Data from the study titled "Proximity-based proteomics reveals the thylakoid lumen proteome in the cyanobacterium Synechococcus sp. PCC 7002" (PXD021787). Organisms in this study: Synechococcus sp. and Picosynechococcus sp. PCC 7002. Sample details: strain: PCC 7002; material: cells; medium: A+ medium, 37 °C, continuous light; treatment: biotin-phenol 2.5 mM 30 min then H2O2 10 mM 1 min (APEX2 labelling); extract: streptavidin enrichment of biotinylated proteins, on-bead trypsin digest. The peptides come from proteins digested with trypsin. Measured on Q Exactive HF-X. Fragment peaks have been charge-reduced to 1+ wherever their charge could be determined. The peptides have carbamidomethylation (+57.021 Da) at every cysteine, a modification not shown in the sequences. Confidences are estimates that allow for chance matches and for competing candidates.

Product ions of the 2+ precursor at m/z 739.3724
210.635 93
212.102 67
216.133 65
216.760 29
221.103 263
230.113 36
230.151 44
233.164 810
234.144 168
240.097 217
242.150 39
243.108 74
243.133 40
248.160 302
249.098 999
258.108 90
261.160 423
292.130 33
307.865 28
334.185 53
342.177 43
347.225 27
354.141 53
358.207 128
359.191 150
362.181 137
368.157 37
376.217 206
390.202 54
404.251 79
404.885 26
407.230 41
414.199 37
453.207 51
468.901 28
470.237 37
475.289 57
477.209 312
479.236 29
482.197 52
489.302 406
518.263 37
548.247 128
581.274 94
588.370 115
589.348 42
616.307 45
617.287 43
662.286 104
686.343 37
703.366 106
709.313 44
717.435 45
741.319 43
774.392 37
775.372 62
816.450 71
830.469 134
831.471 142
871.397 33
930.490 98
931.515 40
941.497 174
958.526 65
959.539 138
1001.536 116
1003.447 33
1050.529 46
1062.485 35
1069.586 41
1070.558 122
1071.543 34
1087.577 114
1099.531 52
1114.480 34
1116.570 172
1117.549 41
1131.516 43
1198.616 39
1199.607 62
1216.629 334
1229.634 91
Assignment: (-17.03)-QHIDANLNNAGISK
Probability correct: 0.99
Lower-ranked matches: none
Modifications: cyclisation to pyroglutamate on the N-terminus | Chemical formula: C62H100N20O22 | Theoretical neutral mass: 1476.7321 Da | Mass error: -1.3 ppm | Bonds covered: 10 of 13 | Order taken from the database: Q1-H2, S13-K14
Peak assignments:
  216.133 y2-H2O
  221.103 a2
  234.144 y2
  242.150 internal AGI
  243.108 internal NAG
  249.098 b2
  334.185 a3
  342.177 internal NLN
  347.225 y3
  362.181 b3
  404.251 y4
  414.199 internal IDAN
  475.289 y5
  477.209 b4
  548.247 b5
  662.286 b6
  686.343 y7-NH3
  703.366 y7
  775.372 b7
  816.450 y8
  871.397 b8-H2O
  930.490 y9
  1001.536 y10
  1003.447 b9
  1099.531 y11-NH3
  1114.480 b11-NH3
  1116.570 y11
  1131.516 b11
  1229.634 y12